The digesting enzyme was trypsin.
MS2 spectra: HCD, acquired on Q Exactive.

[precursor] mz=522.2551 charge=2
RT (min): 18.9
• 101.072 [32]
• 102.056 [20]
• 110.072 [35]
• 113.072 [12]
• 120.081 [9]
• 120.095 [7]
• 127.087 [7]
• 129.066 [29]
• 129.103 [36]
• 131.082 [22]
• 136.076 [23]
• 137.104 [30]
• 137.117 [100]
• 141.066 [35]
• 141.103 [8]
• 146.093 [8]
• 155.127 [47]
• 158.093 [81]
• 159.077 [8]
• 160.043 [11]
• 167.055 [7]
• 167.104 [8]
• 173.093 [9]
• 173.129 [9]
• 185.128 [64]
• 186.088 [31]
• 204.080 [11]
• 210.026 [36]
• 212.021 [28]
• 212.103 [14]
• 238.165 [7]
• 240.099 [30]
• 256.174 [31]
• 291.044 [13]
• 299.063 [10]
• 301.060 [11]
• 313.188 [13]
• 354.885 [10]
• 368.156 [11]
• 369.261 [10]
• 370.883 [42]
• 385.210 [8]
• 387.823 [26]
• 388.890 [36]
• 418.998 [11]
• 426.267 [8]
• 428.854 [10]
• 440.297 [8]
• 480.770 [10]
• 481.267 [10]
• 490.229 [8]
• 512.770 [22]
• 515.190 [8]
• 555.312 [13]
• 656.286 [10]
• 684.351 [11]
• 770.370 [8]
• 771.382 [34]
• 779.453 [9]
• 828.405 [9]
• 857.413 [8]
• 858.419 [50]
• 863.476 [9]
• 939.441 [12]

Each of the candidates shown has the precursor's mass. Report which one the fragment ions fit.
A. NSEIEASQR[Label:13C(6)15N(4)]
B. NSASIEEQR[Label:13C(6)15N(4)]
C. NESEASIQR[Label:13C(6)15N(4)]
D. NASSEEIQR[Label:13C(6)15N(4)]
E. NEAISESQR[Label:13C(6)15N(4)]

NASSEEIQR[Label:13C(6)15N(4)], candidate D. Count the b and y ions that match: 2 for A, 4 for B, 3 for C, 8 for D and 2 for E.

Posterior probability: 0.99
Peak labels: {"185.128": "y1 +R[Label:13C(6)15N(4)]", "313.188": "y2 +Q", "426.267": "y3 +I", "555.312": "y4 +E", "684.351": "y5 +E", "771.382": "y6 +S", "858.419": "y7 +S", "186.088": "b2 +NA", "158.093": "a2", "101.072": "Q immonium", "102.056": "E immonium"}